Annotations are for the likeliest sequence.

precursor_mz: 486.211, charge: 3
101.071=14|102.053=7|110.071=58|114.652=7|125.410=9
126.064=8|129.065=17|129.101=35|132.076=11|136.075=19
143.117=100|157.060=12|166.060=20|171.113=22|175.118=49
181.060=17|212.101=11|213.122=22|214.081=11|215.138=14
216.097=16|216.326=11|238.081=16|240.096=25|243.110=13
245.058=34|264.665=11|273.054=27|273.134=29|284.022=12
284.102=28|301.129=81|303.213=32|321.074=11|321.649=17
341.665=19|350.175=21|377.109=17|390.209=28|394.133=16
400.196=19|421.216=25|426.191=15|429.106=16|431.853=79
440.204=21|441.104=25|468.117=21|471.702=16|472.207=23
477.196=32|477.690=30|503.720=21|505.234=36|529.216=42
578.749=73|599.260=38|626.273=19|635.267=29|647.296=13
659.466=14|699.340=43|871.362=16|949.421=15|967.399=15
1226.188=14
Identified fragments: {"y1 +R": 175.118, "y3 +QS": 390.209, "y4 +D": 505.234, "y5^2 +H": 321.649, "y7 +ND": 871.362, "y8^2 +A": 471.702, "y9^2 +D": 529.216, "y10^2 +V": 578.749, "y11^3 +H": 431.853, "b2 +YH": 301.129, "b3 +V": 400.196, "a2": 273.134, "Imm-Q": 101.071, "Imm-H": 110.071, "Imm-Y": 136.075}
Ranked matches:
1) YHVDANDHDQSR 0.99
Bonds covered: 9 of 11
Protein match: Semenogelin-1 (SEMG1, P04279)
Location: 69-80
Neutral mass: 1455.611 Da
Termini: one end was not made by the enzyme

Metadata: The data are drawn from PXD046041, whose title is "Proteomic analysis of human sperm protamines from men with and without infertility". Sample organism: Homo sapiens. The study assesses protamine isoforms and post-translational modifications in human sperm to find how they differ in infertile men with reduced sperm motility or low sperm count. Sperm from fertile normozoospermic men, infertile asthenozoospermic men and infertile oligoasthenoteratozoospermic men were analysed by top-down and bottom-up LC-MS. These bottom-up runs digest gel-isolated protamine bands with trypsin, chymotrypsin or elastase. The peptides result from digestion with trypsin. Instrument: Orbitrap Fusion Lumos.